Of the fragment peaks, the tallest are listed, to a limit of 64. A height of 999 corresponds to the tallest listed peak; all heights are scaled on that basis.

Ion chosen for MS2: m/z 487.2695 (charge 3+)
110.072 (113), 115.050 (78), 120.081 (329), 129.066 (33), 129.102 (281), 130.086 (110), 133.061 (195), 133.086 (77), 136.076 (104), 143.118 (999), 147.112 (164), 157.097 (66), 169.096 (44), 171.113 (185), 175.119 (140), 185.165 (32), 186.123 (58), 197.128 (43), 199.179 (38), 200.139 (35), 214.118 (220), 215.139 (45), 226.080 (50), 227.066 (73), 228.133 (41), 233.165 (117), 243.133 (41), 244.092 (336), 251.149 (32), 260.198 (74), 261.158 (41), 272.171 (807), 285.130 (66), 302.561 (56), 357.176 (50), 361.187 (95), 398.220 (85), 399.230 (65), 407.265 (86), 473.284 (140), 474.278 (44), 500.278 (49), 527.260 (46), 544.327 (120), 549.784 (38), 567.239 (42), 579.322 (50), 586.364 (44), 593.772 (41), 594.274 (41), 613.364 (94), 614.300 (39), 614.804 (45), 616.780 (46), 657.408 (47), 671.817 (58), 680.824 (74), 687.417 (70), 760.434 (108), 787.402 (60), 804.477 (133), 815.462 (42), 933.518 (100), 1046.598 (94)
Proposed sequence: GIDQLEFLHFLK, probability 0.99
Modifications: none
Elemental formula: C70H106N16O18
Share of listed intensity explained: 43%
Bond coverage: 9 of 11
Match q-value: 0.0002
Order taken from the database: G1-I2, D3-Q4
Fragment matches: a2 = 143.12; imm F = 120.08; y1-H2O = 129.10; b2 = 171.11; y1 = 147.11; y6 = 804.48; y4 = 544.33; imm H = 110.07; y1-NH3 = 130.09; y7 = 933.52; y8 = 1046.60; y3 = 407.27; internal FLH = 398.22; y2 = 260.20; internal IDQ = 357.18; y9-NH3^2 = 579.32; y5 = 657.41; internal EFLH = 527.26

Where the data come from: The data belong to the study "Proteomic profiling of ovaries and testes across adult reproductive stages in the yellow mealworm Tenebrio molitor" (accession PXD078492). Taxonomy: Tenebrio molitor. Experimental condition: material: ovary; time: 1 days post-eclosion. The digest was prepared with trypsin. Instrument used: Q Exactive HF. Fragmentation used: HCD.